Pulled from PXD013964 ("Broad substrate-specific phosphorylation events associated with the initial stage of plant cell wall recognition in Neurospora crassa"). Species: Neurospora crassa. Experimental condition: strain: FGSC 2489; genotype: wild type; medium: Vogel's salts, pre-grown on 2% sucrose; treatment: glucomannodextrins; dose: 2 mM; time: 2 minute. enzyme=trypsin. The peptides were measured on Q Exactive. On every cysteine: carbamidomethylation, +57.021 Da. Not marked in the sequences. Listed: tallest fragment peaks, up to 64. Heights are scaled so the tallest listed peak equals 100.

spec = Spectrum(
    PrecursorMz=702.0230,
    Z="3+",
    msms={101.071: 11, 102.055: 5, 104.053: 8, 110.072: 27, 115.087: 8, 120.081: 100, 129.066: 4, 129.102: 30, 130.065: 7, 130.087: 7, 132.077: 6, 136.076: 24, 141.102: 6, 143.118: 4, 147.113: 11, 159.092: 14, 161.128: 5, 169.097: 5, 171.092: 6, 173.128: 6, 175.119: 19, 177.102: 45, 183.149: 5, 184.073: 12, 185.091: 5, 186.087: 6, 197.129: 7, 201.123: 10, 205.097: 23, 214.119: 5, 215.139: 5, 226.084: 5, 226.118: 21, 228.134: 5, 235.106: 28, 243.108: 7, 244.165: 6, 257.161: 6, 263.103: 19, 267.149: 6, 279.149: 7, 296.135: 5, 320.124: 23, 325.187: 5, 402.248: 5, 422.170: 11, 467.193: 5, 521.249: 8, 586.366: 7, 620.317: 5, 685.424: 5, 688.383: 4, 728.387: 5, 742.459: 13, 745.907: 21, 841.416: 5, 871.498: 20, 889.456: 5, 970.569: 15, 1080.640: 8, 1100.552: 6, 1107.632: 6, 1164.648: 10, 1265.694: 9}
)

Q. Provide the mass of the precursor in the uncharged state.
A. M = (m/z − 1.00728) × 3 = 2103.047 Da.

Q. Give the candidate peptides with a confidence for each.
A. GFDFFPQTGHVEGVAILNR 0.99

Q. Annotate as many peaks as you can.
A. 175.12 (y1) | 402.25 (y3) | 586.37 (y5) | 742.46 (y7) | 871.50 (y8) | 970.57 (y9) | 1107.63 (y10) | 1164.65 (y11) | 1265.69 (y12) | 745.91 (y14^2) | 205.10 (b2) | 320.12 (b3) | 467.19 (b4) | 177.10 (a2) | 226.12 (int PQ) | 228.13 (int LN) | 235.11 (int FD-CO) | 263.10 (int FD) | 296.14 (int TGH) | 521.25 (int PQTGH) | 620.32 (int PQTGHV) | 101.07 (imm Q) | 102.06 (imm E) | 110.07 (imm H) | 120.08 (imm F)